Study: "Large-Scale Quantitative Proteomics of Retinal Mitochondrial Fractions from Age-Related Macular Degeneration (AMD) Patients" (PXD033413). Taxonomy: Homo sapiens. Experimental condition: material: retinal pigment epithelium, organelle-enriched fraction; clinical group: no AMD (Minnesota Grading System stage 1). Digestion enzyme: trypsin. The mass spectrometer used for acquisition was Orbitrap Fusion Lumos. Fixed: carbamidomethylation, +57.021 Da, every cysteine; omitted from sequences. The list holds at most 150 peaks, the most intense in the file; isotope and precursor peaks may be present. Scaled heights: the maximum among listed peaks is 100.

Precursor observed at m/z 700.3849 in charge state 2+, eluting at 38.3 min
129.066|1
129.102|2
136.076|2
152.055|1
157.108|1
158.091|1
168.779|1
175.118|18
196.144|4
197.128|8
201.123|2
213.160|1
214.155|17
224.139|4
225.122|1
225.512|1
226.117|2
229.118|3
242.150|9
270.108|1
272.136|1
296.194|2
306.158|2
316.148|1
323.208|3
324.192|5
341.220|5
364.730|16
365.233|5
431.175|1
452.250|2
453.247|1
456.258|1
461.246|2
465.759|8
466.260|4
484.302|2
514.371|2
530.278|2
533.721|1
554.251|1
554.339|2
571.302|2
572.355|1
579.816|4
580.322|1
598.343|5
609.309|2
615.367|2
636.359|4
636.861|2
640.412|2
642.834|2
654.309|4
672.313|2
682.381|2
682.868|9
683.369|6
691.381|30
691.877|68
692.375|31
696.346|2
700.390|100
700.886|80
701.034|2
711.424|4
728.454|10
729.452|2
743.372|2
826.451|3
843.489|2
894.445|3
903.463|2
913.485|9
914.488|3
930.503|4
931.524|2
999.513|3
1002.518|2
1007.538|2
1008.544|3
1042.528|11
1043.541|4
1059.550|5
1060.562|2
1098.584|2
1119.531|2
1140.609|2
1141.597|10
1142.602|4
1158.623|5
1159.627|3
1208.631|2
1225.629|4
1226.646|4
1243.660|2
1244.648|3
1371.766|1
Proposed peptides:
  QLVESDINGLRR (prob. 99%)
Molecular formula: C58H102N20O20 | Calculated mass: 1398.7579 Da | Matched intensity: 83% | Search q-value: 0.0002 | Precursor neutral mass: 1398.755 Da | Residues whose order the peaks leave open: N8-R11
Fragment ions: 700.390 parent++, 700.886 parent++ isotope, 691.877 parent-NH3++, 692.375 parent-NH3++ isotope, 691.381 parent-H2O++, 175.118 y1, 214.155 a2, 364.730 y6++, 1042.528 y9-NH3, 728.454 y6, 1141.597 y10-NH3, 242.150 b2, 913.485 y8-NH3, 465.759 y8++, 1158.623 y10, 341.220 b3, 598.343 y5-NH3, 324.192 b3-NH3, 365.233 y6++ isotope, 1059.550 y9, 579.816 y10++, 224.139 b2-H2O, 930.503 y8, 1142.602 y10-NH3 isotope, 636.359 y11++, 466.260 y8++ isotope, 711.424 y6-NH3, 654.309 b6-H2O, 914.488 y8-NH3 isotope, 1159.627 y10 isotope, 229.118 internal-VE, 826.451 y7-NH3, 323.208 b3-H2O, 729.452 y6 isotope, 636.861 y11++ isotope, 201.123 internal-VE-CO, 1208.631 b11-NH3, 530.278 y9++, 672.313 b6, 1060.562 y9 isotope, 452.250 b4-H2O, 615.367 y5, 843.489 y7, 571.302 y10-NH3++, 484.302 y4-NH3, 1140.609 y10-H2O, 225.122 b2-NH3, 213.160 internal-LV, 157.108 y1-H2O, 580.322 y10++ isotope, 316.148 internal-VES, 431.175 internal-VESD, 158.091 y1-NH3